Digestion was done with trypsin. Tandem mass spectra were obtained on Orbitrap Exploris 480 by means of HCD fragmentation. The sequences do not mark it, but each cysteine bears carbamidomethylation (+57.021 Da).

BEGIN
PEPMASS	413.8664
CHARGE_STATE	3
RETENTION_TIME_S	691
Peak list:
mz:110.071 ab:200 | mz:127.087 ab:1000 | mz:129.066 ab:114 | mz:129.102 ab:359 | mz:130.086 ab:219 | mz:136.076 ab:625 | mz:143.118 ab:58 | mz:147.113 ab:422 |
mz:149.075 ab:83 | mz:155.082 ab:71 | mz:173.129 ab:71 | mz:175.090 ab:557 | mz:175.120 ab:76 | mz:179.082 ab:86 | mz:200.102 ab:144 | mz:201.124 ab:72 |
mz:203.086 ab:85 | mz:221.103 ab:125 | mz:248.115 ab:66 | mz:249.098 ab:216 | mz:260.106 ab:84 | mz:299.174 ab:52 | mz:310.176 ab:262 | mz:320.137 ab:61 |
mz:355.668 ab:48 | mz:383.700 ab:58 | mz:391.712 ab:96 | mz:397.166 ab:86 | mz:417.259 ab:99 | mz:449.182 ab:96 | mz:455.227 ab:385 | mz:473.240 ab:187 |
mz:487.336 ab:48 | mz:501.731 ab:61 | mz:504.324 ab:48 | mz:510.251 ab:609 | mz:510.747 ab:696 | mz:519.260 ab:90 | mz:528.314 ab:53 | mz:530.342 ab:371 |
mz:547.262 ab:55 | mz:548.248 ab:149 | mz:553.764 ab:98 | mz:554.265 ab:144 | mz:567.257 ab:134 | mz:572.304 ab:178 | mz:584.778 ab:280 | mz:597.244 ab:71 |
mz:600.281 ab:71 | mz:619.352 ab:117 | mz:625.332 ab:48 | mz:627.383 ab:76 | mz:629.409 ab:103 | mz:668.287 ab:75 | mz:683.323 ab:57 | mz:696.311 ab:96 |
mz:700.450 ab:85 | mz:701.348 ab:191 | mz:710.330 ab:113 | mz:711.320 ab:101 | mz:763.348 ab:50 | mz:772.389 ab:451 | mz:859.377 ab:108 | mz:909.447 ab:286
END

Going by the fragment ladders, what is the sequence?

For the precursor at m/z 413.8664 in charge state 3+, the neutral mass is 1238.577 Da.

The y ladder begins at 19.018 (water plus a proton) and is read from the C-terminus:
y1 147.113: +128.095 = K
y2 310.176: +163.063 = Y
y3 473.240: +163.064 = Y
y4 572.304: +99.064 = V
y5 701.348: +129.044 = E
y6 772.389: +71.041 = A
y7 909.447: +137.058 = H
MH+ exceeds the last y ion by 330.14, corresponding to a gap (residues unknown)

b series, N-terminal end first, starting from the mass of a proton (1.007):
b2 203.086: +202.079 = tentatively A + M, or D + S, or T + T, order unknown
b? 668.287: +465.201 = a gap (residues unknown)

b 203.086 plus y 909.447 differs from the neutral mass plus two protons by 128.06 = Q

That gives (202.079 Da)QHAEVYYK; these steps do not settle the rest.

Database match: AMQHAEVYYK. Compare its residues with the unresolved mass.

AM accounts for the 202.079 gap (calc. 202.078).
Calculated mass 1238.575 Da; observed 1238.577 Da.

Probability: 99%
Fragment annotation:
ion	m/z
y(1)	147.113
y(2)	310.176
y(3)	473.240
y(4)	572.304
y(5)	701.348
y(6)	772.389
y(7)	909.447
y(7)^2	455.227
y(8)^2	519.260
y(9)^2	584.778
b(2)	203.086
b(6)	668.287
y(1)-18	129.102
y(1)-17	130.086
y(8)-18^2	510.251
y(8)-17^2	510.747
a(2)	175.090
int. MQ	260.106
int. MQH	397.166
imm(H)	110.071
imm(Y)	136.076